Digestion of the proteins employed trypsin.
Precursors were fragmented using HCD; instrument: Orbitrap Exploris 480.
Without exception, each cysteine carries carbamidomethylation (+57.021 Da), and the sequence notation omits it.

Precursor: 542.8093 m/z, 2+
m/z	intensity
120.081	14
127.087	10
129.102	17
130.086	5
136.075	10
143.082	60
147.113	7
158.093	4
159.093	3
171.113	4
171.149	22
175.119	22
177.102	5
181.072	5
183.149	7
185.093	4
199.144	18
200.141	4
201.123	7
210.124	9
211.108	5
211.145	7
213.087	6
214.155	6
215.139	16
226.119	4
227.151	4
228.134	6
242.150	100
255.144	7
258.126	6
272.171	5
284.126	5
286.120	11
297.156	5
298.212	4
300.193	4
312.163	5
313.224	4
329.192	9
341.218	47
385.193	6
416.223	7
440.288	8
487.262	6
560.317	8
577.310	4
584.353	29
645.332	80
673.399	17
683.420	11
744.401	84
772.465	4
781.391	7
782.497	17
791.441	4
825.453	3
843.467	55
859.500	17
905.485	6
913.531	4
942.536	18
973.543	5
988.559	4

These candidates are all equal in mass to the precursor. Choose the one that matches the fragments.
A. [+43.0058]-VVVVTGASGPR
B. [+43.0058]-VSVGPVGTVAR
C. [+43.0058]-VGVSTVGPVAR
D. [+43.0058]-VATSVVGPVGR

A ([+43.0058]-VVVVTGASGPR). Totals of matched b and y ions: 13 for A, 3 for B, 3 for C and 5 for D.

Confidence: 90%
Ion assignments: y1 = 175.119, y2 = 272.171, y3 = 329.192, y4 = 416.223, y5 = 487.262, y7 = 645.332, y8 = 744.401, y9 = 843.467, y10 = 942.536, b1 = 143.082, b2 = 242.150, b3 = 341.218, b4 = 440.288, y1-17 = 158.093, y2-17 = 255.144, y3-17 = 312.163, y9-18 = 825.453, a2 = 214.155, a3 = 313.224, internal-VV-28 = 171.149, internal-VV = 199.144, internal-VT = 201.123, internal-VVV = 298.212, internal-VVT = 300.193